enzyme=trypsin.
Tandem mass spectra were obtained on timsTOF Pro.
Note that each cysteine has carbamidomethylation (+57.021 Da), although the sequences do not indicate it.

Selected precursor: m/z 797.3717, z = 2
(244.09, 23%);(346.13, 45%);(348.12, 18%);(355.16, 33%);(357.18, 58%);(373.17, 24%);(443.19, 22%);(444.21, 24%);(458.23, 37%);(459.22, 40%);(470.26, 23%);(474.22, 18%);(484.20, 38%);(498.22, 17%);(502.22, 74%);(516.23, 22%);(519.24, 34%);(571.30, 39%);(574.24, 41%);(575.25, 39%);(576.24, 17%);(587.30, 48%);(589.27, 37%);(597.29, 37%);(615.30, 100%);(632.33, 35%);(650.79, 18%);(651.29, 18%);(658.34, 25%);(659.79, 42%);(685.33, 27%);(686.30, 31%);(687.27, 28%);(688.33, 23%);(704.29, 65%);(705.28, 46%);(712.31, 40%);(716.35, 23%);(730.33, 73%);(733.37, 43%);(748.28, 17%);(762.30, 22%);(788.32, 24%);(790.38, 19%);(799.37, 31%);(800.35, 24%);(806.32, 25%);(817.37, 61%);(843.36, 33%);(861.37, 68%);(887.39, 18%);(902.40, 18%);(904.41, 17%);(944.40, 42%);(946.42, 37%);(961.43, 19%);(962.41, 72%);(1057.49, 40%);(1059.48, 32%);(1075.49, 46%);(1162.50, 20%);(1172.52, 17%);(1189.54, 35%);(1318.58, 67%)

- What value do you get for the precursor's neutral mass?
  Evaluating 2 × (m/z − 1.00728) gives 1592.729 Da.

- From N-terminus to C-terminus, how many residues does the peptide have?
  A total of 15 residues.

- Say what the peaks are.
  244.09 NE internal
346.13 SEE internal
348.12 DMT internal
355.16 b4-H2O
357.18 LNE internal
373.17 b4
444.21 NELS internal
458.23 TLNE internal
470.26 LNEL internal
474.22 a5
484.20 b5-H2O
502.22 b5
519.24 y5
587.30 a6
597.29 b6-H2O
615.30 b6
632.33 y6
712.31 b7-H2O
716.35 y7-NH3
730.33 b7
733.37 y7
843.36 b8-H2O
861.37 b8
944.40 b9-H2O
961.43 y9-H2O
962.41 b9
1057.49 b10-H2O
1075.49 b10
1172.52 b11-NH3
1189.54 b11
1318.58 b12

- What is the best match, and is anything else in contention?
  GVSEELDMTLNELSG 0.99

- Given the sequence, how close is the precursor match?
  The calculated m/z is 797.3693, so the error is +3.1 ppm.

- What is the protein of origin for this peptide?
  Tropomyosin (XAT740_LOCUS11219, A0A814E327, Adineta ricciae), residues 380 to 394; it is shared, with other genes numbering 6.

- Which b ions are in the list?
  b4, b5, b6, b7, b8, b9, b10, b11 and b12.